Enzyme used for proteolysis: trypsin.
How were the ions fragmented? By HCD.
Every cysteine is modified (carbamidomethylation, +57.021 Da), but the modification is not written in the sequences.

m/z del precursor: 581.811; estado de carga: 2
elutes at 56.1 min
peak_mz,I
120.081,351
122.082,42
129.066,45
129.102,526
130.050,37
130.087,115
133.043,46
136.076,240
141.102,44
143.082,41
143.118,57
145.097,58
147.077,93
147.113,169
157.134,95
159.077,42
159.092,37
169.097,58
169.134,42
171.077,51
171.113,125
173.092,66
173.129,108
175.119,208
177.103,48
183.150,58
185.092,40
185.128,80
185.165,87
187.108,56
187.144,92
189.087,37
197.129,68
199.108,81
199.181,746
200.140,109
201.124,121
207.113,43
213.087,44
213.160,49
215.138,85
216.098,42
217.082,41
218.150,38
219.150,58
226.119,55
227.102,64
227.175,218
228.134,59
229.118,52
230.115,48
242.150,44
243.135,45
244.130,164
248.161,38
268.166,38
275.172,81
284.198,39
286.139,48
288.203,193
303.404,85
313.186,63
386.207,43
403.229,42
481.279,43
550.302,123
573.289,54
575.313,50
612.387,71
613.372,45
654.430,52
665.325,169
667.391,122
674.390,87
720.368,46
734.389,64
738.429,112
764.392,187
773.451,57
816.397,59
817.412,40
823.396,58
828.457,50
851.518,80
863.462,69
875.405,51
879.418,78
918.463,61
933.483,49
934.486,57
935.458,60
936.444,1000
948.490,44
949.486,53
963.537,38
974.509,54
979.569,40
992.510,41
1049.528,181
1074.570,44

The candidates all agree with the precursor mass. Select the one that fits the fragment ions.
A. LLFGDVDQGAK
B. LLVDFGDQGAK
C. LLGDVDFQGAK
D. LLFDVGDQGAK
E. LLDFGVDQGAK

Choice C (LLGDVDFQGAK). The b and y ion matches total 7 for A, 7 for B, 12 for C, 7 for D and 7 for E.

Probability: 0.99
Peak identities: 147.113: y1 +K, 218.150: y2 +A, 275.172: y3 +G, 403.229: y4 +Q, 550.302: y5 +F, 665.325: y6 +D, 764.392: y7 +V, 879.418: y8 +D, 936.444: y9 +G, 1049.528: y10 +L, 227.175: b2 +LL, 284.198: b3 +G, 129.102: y1-H2O, 130.087: y1-NH3, 200.140: y2-H2O, 201.124: y2-NH3, 386.207: y4-NH3, 199.181: a2, 573.289: p-NH3++, 286.139: internal-LGD, 120.081: immonium F